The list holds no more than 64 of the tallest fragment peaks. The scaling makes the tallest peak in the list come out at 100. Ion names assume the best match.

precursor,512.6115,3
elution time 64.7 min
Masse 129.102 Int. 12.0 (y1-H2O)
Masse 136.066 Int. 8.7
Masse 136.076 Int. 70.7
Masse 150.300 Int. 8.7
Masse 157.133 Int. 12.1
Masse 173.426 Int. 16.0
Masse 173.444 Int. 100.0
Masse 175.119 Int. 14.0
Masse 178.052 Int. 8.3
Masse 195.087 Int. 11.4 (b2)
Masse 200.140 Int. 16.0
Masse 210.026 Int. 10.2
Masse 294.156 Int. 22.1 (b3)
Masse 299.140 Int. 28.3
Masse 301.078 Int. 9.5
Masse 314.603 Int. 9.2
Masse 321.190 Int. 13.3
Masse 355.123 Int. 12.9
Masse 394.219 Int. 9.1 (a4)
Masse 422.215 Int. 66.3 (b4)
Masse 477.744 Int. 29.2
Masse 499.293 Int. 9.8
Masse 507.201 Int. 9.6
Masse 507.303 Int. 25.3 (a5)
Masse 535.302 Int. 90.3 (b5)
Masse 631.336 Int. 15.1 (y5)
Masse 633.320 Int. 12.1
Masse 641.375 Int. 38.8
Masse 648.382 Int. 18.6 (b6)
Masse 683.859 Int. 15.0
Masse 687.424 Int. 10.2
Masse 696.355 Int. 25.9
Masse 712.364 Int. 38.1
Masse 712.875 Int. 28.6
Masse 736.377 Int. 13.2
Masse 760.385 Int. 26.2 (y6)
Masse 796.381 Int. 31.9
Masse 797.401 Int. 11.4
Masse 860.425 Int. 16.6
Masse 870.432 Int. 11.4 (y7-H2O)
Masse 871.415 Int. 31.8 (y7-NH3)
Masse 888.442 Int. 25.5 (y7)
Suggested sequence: HGVQLLQENEQLK 99%
Modified residues: none | Molecular formula: C66H110N20O22 | Theoretical neutral mass: 1534.8104 Da | Mass error: +1.5 ppm | Intensity explained: 37% | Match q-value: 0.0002 | From protein: Cilia- and flagella-associated protein 157 (Cfap157, Q0VFX2) | Taxon: Mus musculus

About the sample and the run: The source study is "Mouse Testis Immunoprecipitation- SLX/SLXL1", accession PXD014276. This one is from Mus musculus. Immunoprecipitation of SLX/SLXL1 from mouse testis lysate followed by mass spectrometry. Testes from wild type, Slx knockout, Slxl1 knockout and double knockout males were compared to identify interacting proteins. Proteolysis: trypsin. Tandem mass spectra were obtained by HCD.